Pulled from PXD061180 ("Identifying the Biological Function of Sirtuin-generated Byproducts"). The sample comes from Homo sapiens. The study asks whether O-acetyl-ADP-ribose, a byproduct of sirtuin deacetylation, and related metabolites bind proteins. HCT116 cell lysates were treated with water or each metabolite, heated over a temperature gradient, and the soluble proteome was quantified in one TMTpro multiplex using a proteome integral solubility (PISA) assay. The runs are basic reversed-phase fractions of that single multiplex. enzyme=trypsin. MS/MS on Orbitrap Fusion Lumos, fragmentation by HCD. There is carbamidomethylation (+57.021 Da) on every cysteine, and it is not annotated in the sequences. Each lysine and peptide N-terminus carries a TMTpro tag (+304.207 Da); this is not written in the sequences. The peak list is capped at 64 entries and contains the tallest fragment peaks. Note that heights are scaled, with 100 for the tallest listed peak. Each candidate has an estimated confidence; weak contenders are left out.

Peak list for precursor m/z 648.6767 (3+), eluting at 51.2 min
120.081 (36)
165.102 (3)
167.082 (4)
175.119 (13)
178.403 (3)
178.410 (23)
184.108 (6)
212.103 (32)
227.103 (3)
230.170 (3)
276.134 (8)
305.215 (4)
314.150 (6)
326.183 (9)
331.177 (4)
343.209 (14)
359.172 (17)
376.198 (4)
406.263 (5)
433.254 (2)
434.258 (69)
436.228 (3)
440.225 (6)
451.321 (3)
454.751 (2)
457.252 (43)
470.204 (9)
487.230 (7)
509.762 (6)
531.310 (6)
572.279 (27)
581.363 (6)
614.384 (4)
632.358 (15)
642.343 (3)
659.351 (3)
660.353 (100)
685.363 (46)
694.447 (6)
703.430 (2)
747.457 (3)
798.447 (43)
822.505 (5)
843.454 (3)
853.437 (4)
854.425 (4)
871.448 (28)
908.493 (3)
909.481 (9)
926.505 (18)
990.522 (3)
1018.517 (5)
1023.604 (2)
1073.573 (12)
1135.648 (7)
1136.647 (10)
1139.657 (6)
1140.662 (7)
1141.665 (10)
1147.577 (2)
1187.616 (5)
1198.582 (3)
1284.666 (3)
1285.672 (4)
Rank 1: EPEPNFQLLDNPAR
Posterior probability: 99%
PTMs: only the fixed ones | Calculated monoisotopic mass: 1943.0073 Da | Precursor error: +0.5 ppm | Matched intensity: 81% | Backbone bonds with an ion: 12 of 13 | Source protein: 26S proteasome non-ATPase regulatory subunit 1 (PSMD1, Q99460) | Protein positions: 870-883 | Protein's organism: Homo sapiens | Observed mass: 1943.008 Da
Peak annotations: 175.12 [y1], 343.21 [y3], 457.25 [y4], 572.28 [y5], 685.36 [y6], 798.45 [y7], 926.51 [y8], 1073.57 [y9], 1187.62 [y10], 1284.67 [y11], 434.26 [b1], 531.31 [b2], 660.35 [b3], 871.45 [b5], 1018.52 [b6], 326.18 [y3-NH3], 440.23 [y4-NH3], 908.49 [y8-H2O], 909.48 [y8-NH3], 454.75 [y8-H2O++], 642.34 [b3-H2O], 853.44 [b5-H2O], 854.43 [b5-NH3], 406.26 [a1], 632.36 [a3], 843.45 [a5], 990.52 [a6], 184.11 [PN-CO internal], 212.10 [PN internal], 227.10 [PE internal], 276.13 [FQ internal], 359.17 [PNF internal], 487.23 [PNFQ internal], 120.08 [Imm-F], 305.22 [intact tag], 1285.67 [y11 isotope]